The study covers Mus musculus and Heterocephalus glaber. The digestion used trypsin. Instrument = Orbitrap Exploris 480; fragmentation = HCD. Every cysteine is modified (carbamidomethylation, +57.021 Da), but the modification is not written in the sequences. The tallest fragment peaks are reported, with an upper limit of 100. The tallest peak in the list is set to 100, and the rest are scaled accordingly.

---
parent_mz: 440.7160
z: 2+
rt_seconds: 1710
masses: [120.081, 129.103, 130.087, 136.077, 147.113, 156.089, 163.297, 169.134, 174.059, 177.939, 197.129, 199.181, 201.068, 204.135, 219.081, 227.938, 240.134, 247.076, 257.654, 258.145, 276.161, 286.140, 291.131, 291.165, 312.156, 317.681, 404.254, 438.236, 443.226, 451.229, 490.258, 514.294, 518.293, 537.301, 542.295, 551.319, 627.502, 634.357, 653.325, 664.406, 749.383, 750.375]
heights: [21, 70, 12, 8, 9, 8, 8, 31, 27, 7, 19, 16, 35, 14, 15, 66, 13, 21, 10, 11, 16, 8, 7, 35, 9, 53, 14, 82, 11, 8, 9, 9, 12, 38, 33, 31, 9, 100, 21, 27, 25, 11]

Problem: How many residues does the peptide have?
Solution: Number of residues: 8.

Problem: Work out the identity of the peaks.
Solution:
imm(F): 120.081
y1-H2O: 129.103
y1-NH3: 130.087
y1: 147.113
int. PV-CO: 169.134
int. PV: 197.129
y2: 204.135
a2: 219.081
b2: 247.076
y3: 291.165
int. DPV: 312.156
y6(2+): 317.681
y4: 438.236
y5: 537.301
y6: 634.357
y7: 749.383

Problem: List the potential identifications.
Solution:
1) MDPVFSGK - very high, 99%
Another precursor seems to contribute: GAKEGVILFKEK, charge 3, m/z 440.26; its peaks: y3 404.254, b5 443.226, b6 542.295, y4 551.319, y5 664.406